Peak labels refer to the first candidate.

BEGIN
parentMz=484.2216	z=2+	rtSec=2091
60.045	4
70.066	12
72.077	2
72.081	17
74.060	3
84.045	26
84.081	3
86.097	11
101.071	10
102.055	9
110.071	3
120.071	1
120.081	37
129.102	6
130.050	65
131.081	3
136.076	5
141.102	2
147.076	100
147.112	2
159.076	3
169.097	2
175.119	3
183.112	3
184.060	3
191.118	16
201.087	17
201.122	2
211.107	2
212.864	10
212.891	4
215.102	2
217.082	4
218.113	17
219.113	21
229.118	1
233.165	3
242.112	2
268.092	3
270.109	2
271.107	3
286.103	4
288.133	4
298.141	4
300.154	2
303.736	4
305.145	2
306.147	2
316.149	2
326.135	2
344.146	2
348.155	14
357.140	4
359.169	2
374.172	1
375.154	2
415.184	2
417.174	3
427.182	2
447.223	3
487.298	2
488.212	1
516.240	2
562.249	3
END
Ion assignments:
* 147.076 = y1 +Q
* 218.113 = y2 +A
* 305.145 = y3 +S
* 219.113 = b2 +FA
* 348.155 = b3 +E
* 447.223 = b4 +V
* 562.249 = b5 +D
* 130.050 = y1-NH3
* 201.087 = y2-NH3
* 191.118 = a2
* 131.081 = internal SA-CO
* 159.076 = internal SA
* 201.122 = internal EV-CO
* 211.107 = internal EV-H2O
* 215.102 = internal VD
* 217.082 = internal DT
* 229.118 = internal EV
* 298.141 = internal VDT-H2O
* 300.154 = internal AEV
* 316.149 = internal VDT
* 326.135 = internal EVD-H2O
* 344.146 = internal EVD
* 415.184 = internal AEVD
* 60.045 = S immonium
* 72.081 = V immonium
* 74.060 = T immonium
* 84.045 = E-H2O immonium
* 101.071 = Q immonium
* 102.055 = E immonium
* 120.081 = F immonium
Sequences that fit:
1. FAEVDTSAQ - 0.99
Theoretical neutral mass: 966.4294 Da; Bond coverage: 7 of 8; Measured neutral mass: 966.429 Da

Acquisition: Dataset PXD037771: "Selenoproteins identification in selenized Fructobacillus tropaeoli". The sample derives from Fructobacillus tropaeoli. Experimental condition: strain: CRL 2034; material: cell-free extract; medium: MRSf; time: 24 h growth; extract: size-exclusion chromatography selenium peak fraction, trypsin digest. Protein digestion was performed with trypsin. Spectra were recorded on Q Exactive HF using HCD fragmentation.